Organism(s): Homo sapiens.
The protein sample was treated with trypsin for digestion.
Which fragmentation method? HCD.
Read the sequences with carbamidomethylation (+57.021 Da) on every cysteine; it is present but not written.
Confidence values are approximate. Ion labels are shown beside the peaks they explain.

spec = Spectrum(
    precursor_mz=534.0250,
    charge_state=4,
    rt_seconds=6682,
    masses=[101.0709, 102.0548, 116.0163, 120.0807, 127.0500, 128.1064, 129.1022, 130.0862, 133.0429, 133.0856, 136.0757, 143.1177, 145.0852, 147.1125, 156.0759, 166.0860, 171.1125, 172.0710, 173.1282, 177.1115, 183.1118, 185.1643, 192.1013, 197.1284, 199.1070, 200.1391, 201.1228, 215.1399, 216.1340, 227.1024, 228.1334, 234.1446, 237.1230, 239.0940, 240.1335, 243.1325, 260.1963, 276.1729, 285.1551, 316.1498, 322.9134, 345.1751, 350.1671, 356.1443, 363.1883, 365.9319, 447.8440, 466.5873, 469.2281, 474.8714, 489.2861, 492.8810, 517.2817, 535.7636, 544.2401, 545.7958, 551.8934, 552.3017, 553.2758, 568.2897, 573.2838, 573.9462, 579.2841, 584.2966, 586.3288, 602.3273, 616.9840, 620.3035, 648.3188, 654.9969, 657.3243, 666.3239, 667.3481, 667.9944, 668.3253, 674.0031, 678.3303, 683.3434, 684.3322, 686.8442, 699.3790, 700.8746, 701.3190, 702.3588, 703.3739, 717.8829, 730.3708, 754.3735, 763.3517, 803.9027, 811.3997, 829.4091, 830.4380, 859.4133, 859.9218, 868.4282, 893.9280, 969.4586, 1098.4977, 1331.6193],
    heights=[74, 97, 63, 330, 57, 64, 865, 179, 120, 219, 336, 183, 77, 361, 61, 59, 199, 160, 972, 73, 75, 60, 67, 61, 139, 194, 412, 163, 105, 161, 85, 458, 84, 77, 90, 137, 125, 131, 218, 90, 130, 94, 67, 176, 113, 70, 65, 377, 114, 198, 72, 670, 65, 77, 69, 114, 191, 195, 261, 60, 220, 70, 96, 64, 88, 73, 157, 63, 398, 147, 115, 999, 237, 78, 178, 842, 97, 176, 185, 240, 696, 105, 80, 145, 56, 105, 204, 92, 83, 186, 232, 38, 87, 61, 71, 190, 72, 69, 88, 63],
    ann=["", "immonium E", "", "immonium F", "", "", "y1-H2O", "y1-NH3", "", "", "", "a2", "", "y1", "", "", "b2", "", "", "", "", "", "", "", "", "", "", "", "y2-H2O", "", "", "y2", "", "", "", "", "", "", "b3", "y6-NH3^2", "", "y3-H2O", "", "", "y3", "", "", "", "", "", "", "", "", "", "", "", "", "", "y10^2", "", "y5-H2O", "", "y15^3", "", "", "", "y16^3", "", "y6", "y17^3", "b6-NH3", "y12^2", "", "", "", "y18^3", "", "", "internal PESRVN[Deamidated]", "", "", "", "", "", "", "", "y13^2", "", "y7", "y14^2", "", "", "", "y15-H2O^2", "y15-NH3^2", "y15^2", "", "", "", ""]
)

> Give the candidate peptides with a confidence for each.
LGNIEFKPESRVN[Deamidated]GLDESK
Assignment confidence: confident, 99%
Lower-ranked matches: none close

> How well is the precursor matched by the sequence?
The theoretical value, m/z 534.0260, yields a relative error of -1.9 ppm.